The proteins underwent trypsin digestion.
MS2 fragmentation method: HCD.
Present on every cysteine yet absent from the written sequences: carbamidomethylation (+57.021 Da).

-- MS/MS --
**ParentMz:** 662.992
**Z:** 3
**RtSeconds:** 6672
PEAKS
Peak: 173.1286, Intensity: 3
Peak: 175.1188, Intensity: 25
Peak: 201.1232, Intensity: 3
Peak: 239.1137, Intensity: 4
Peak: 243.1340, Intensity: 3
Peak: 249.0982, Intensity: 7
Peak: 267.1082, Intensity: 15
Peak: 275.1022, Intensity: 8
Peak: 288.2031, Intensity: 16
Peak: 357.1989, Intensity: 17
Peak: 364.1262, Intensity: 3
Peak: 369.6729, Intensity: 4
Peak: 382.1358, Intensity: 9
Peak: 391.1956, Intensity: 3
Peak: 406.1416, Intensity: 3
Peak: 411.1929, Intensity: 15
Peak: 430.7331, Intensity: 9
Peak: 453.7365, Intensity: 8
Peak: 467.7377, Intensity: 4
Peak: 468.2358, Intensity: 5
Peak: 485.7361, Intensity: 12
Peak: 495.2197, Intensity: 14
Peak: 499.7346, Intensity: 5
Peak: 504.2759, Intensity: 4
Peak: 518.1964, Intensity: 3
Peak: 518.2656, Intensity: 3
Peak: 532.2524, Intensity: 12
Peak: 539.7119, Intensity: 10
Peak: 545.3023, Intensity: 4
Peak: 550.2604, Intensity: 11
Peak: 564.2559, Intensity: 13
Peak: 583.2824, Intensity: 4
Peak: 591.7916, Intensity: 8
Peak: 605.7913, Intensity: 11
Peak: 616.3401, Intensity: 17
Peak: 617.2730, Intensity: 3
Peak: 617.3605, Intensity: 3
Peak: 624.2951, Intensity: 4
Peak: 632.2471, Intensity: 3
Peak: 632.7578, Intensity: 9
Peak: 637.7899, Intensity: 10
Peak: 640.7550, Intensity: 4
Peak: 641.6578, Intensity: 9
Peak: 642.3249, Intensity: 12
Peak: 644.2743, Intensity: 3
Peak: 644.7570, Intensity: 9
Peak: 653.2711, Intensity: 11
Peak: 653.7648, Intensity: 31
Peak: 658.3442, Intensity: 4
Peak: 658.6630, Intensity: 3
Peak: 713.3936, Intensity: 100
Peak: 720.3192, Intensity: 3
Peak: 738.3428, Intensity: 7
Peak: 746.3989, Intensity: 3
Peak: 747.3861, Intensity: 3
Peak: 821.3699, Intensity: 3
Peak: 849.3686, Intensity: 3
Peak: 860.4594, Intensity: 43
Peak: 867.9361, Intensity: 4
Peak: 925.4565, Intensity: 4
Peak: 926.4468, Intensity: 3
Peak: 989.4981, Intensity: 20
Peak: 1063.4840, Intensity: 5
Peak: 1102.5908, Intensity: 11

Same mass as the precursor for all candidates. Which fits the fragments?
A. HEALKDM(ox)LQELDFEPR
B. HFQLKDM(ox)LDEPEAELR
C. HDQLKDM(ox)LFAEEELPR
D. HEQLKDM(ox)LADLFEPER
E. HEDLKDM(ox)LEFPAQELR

Option E, HEDLKDM(ox)LEFPAQELR. Per candidate, the matched b and y ions number 3 for A, 3 for B, 3 for C, 3 for D and 19 for E.

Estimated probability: 0.99
Fragment annotation: 175.1188 [y(1)], 239.1137 [a(2)], 243.1340 [int LE], 249.0982 [b(2)-H2O], 267.1082 [b(2)], 288.2031 [y(2)], 357.1989 [y(6)(2+)], 364.1262 [b(3)-H2O], 369.6729 [b(6)(2+)], 382.1358 [b(3)], 430.7331 [y(7)(2+)], 495.2197 [b(4)], 499.7346 [b(8)(2+)], 545.3023 [y(4)], 564.2559 [b(9)(2+)], 616.3401 [y(5)], 637.7899 [b(10)(2+)], 641.6578 [p-CH4SO(3+)], 713.3936 [y(6)], 738.3428 [b(6)], 860.4594 [y(7)], 925.4565 [y(15)(2+)], 989.4981 [y(8)], 1102.5908 [y(9)]